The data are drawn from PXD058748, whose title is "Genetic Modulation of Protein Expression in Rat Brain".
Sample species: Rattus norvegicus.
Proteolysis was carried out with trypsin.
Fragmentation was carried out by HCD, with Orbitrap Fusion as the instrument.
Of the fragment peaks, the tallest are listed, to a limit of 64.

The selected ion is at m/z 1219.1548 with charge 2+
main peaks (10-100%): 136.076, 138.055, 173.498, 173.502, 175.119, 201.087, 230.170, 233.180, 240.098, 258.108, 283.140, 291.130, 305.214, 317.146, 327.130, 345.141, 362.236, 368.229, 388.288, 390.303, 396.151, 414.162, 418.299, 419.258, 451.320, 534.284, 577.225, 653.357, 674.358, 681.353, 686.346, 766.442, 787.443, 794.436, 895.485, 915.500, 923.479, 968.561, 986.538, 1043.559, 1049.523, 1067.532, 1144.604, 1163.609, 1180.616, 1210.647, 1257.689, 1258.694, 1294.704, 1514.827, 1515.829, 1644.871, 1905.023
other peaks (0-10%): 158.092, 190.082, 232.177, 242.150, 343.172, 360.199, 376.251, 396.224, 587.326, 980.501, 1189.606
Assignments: 175.119 is y1 | 360.199 is y3 | 587.326 is y5 | 674.358 is y6 | 787.443 is y7 | 915.500 is y8 | 986.538 is y9 | 1043.559 is y10 | 1144.604 is y11 | 1257.689 is y12 | 1514.827 is y15 | 362.236 is b1 | 419.258 is b2 | 534.284 is b3 | 681.353 is b4 | 794.436 is b5 | 923.479 is b6 | 980.501 is b7 | 1067.532 is b8 | 1180.616 is b9 | 158.092 is y1-NH3 | 343.172 is y3-NH3 | 1049.523 is b8-H2O | 653.357 is a4 | 766.442 is a5 | 895.485 is a6 | 1210.647 is parent-NH3^2+ | 242.150 is int(QL) | 305.214 is whole tag | 1515.829 is y15 13C
ID: [+304.2071]-GGDFLEGSIITGAQLSQVNAR
Assignment confidence: 99%
Other candidates: n/a
Modified residues: a TMTpro tag on the N-terminus
Mass error: +0.7 ppm
Share of listed intensity explained: 51%
Bonds covered: 18 of 20
Species: Rattus norvegicus